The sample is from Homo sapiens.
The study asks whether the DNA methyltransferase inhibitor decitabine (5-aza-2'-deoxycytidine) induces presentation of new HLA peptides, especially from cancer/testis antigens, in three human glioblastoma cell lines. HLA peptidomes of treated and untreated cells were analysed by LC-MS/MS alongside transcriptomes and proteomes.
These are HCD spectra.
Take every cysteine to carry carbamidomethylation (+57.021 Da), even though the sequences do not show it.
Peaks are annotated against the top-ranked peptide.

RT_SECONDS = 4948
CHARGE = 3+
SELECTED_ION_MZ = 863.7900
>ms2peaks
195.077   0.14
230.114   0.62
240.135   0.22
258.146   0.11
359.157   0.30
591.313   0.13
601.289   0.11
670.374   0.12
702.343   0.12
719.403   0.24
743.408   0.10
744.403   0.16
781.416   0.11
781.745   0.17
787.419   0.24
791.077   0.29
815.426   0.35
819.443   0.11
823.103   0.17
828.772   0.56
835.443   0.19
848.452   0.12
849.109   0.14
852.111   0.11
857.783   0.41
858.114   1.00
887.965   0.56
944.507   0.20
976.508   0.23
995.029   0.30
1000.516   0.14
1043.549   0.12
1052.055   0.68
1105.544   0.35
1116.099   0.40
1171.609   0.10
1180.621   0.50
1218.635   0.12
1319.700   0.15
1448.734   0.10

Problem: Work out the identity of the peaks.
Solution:
y5: 591.313
y6 +K: 719.403
y7 +E: 848.452
y8 +Q: 976.508
y9 +E: 1105.544
y10 +I: 1218.635
y12 +ET: 1448.734
y15++ +PTK: 887.965
y16++ +L: 944.507
y17++ +T: 995.029
y18++ +N: 1052.055
y19++ +K: 1116.099
y19+++: 744.403
y20++ +E: 1180.621
y20+++: 787.419
b2 +TQ: 230.114
b3 +E: 359.157
b5 +KN: 601.289
b6 +T: 702.343
b7 +L: 815.426
y18-NH3++: 1043.549
y20-H2O++: 1171.609
precursor-H2O+++: 857.783
precursor-NH3+++: 858.114
EK-H2O internal: 240.135
EK internal: 258.146
PTKETI internal: 670.374

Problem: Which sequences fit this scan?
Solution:
* TQEKNTLPTKETIEQEKRSEIS [0.99]